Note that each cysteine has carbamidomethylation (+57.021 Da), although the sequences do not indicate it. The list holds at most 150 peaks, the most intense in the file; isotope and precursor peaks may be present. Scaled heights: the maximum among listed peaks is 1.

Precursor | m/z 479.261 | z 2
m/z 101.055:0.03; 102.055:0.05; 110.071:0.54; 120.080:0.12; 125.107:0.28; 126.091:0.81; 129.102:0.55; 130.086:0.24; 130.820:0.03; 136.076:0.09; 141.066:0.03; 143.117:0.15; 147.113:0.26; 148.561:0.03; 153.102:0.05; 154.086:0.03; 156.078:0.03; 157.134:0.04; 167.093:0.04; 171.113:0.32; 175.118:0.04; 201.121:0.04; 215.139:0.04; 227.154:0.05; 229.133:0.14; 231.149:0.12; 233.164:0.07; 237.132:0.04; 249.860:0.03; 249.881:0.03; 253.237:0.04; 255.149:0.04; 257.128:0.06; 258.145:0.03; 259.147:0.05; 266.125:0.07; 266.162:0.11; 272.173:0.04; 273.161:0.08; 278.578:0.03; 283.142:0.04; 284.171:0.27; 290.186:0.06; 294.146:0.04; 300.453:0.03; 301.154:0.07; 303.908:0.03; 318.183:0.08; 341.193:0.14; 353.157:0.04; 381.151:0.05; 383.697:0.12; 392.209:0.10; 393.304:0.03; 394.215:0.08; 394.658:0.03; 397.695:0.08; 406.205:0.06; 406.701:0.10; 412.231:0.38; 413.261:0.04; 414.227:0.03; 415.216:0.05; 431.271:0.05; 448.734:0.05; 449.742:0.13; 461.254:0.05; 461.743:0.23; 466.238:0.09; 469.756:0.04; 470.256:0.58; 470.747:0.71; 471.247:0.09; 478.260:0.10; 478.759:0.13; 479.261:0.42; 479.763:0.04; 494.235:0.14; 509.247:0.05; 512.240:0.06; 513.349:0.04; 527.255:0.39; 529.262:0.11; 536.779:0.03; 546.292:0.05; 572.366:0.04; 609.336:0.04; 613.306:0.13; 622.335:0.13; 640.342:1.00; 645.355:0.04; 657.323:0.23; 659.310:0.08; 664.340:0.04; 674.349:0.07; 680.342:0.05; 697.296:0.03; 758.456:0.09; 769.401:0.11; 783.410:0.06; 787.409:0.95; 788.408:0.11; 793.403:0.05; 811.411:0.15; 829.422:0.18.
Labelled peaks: y1 = 147.113 | y2 = 284.171 | y3 = 341.193 | y4 = 412.231 | y5 = 527.255 | y6 = 640.342 | y7 = 787.409 | b1 = 171.113 | b2 = 318.183 | b4 = 546.292 | b6 = 674.349 | b7 = 811.411 | b7^2+ = 406.205 | y1-18 = 129.102 | y1-17 = 130.086 | y2-18 = 266.162 | y5-18 = 509.247 | y6-18 = 622.335 | y7-18 = 769.401 | b2-17 = 301.154 | b4-17 = 529.262 | b6-17 = 657.323 | b7-18 = 793.403 | b7-17^2+ = 397.695 | a1 = 143.117 | a2 = 290.186 | a7 = 783.410 | precursor-18^2+ = 470.256 | precursor-17^2+ = 470.747 | precursor^2+ = 479.261 | AGH internal = 266.125 | DAGH internal = 381.151 | imm. H = 110.071 | imm. F = 120.080 | precursor-17^2+ M+1 = 471.247 | precursor^2+ M+1 = 479.763 | y7 M+1 = 788.408
Possible identities:
- [Acetyl]-KFLDAGHK (99%)
Mods: acetylation on the N-terminus
Molecular formula: C44H68N12O12
Theoretical neutral mass: 956.5080 Da
Explained intensity: 63%
Backbone bonds with an ion: 7 of 7
Protein match: Protein disulfide-isomerase A3 (PDIA3, P30101)
Taxon: Homo sapiens
Order not shown by the fragments: none

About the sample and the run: The sample originates from Homo sapiens. The protease here was trypsin. Fragmentation mode: HCD.